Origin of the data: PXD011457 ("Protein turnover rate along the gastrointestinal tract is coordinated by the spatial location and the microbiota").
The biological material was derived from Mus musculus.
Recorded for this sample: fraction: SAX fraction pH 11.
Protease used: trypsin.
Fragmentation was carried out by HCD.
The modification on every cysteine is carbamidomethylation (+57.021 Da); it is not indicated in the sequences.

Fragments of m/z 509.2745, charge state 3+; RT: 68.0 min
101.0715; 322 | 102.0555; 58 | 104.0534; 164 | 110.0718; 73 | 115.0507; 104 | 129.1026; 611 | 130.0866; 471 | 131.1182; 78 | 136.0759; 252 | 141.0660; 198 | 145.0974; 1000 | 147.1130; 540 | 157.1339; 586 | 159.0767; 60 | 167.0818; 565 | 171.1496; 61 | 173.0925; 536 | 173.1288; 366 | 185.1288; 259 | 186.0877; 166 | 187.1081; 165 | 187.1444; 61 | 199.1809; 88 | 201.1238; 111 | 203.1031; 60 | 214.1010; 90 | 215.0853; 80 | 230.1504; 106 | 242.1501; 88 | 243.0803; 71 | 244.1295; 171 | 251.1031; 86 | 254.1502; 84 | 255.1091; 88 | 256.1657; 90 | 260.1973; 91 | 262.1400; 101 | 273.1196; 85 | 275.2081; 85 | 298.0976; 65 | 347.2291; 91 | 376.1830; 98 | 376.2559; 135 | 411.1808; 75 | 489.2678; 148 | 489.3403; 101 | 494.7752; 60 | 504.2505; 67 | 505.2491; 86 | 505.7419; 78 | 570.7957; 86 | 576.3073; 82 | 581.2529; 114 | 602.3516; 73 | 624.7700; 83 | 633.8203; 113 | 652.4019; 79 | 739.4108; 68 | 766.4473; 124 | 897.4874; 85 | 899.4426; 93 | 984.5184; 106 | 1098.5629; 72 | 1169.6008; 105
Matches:
1) TAAIANSMNYLTKK: 0.99
Modified residues: none
Molecular formula: C66H112N18O21S
Theoretical neutral mass: 1524.7970 Da
Precursor mass error: +3.0 ppm
Explained intensity: 46%
Bonds covered: 12 of 13
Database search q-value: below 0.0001
Organism: Mus musculus
Fragment assignments: 145.0974 (a2), 129.1026 (y1-18), 147.1130 (y1), 173.0925 (b2), 130.0866 (y1-17), 136.0759 (imm. Y), 244.1295 (b3), 104.0534 (imm. M), 376.2559 (y3), 766.4473 (y6), 984.5184 (y8), 1169.6008 (y10), 489.3403 (y4), 256.1657 (AAI internal), 255.1091 (ANS-18 internal), 275.2081 (y2), 273.1196 (ANS internal), 897.4874 (y7), 652.4019 (y5), 1098.5629 (y9)